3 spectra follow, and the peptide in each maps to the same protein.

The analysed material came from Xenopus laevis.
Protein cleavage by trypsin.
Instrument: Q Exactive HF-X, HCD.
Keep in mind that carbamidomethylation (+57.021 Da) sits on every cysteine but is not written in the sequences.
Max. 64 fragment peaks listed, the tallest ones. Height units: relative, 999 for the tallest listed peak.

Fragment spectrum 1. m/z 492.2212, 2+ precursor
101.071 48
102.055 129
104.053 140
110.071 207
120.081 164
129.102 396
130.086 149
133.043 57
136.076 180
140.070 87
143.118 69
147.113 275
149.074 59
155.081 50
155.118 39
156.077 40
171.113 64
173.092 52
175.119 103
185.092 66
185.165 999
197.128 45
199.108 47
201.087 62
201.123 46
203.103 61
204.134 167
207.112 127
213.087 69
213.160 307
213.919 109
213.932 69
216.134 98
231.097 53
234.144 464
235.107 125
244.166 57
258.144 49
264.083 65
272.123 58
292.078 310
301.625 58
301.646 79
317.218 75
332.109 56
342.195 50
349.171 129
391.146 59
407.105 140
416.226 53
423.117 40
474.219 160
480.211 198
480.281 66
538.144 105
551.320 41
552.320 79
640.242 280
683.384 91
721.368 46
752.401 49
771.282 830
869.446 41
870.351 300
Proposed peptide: IVMCMDSK, very strong, 99%
Fragment assignments: Imm-M = 104.053; y1-H2O = 129.102; y1-NH3 = 130.086; Imm-C(cam) = 133.043; y1 = 147.113; a2 = 185.165; b2 = 213.160; y2-H2O = 216.134; y2 = 234.144; int. MC-CO = 264.083; int. MC = 292.078; y3 = 349.171; int. VMC = 391.146; int. CMD = 407.105; int. MCM = 423.117; y4 = 480.211; int. MCMD = 538.144; y5 = 640.242; y6 = 771.282; y7 = 870.351

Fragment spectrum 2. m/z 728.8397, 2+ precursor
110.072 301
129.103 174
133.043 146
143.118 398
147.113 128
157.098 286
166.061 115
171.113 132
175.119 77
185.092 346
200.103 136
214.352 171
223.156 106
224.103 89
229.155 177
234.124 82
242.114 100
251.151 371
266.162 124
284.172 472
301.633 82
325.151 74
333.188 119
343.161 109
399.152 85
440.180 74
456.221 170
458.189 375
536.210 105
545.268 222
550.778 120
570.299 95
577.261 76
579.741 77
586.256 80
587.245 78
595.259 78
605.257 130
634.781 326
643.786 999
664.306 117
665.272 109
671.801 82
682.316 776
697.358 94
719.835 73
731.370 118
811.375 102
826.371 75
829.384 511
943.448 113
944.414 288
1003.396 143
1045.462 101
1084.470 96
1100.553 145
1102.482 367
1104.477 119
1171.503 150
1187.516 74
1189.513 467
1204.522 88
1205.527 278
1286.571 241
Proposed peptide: GLPSGTDFPEGDHK, very strong, 99%
Fragment assignments: Imm-H = 110.072; y1-H2O = 129.103; a2 = 143.118; y1 = 147.113; int. PS-CO = 157.098; b2 = 171.113; int. PS = 185.092; int. PSG-H2O = 224.103; int. PSG = 242.114; y2-H2O = 266.162; y2 = 284.172; int. PSGT = 343.161; int. PEGD = 399.152; y4 = 456.221; int. PSGTD = 458.189; int. PEGDH = 536.210; y11-H2O²⁺ = 586.256; y11²⁺ = 595.259; int. PSGTDF = 605.257; y12-H2O²⁺ = 634.781; y12²⁺ = 643.786; y6-H2O = 664.306; y6 = 682.316; p-H2O²⁺ = 719.835; y7-H2O = 811.375; y7 = 829.384; y8 = 944.414; y9 = 1045.462; y10-H2O = 1084.470; y10 = 1102.482; y11-H2O = 1171.503; y11 = 1189.513; y12 = 1286.571

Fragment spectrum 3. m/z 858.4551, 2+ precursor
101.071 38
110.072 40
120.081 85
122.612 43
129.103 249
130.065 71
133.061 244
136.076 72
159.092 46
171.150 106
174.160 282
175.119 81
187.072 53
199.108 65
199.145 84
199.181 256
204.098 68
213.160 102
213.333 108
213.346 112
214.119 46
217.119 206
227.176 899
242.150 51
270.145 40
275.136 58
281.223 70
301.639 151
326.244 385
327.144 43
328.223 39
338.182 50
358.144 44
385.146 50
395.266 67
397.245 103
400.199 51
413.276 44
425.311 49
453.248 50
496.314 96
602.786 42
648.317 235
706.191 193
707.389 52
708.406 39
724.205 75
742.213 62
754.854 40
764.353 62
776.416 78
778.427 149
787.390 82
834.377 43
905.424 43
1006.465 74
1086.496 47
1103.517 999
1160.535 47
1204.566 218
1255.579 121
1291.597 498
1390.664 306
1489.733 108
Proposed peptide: LLVVSTPTAADFYYR, very strong, 99%
Fragment assignments: Imm-F = 120.081; Imm-Y = 136.076; int. VV-CO = 171.150; y1 = 175.119; int. AD = 187.072; int. TP = 199.108; int. VV = 199.145; a2 = 199.181; int. LV = 213.160; b2 = 227.176; int. PTA = 270.145; b3 = 326.244; y2 = 338.182; b4 = 425.311; y10²⁺ = 602.786; y4 = 648.317; y6 = 834.377; y7 = 905.424; y8 = 1006.465; y9-NH3 = 1086.496; y9 = 1103.517; y10 = 1204.566; y11 = 1291.597; y12 = 1390.664; y13 = 1489.733

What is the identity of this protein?
Sushi repeat-containing protein SRPX (srpx.L, A0A974DMJ7).

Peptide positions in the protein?
IVMCMDSK (149-156), GLPSGTDFPEGDHK (214-227), LLVVSTPTAADFYYR (333-347).

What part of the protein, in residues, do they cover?
They account for 37 of the protein's 454 residues (8%).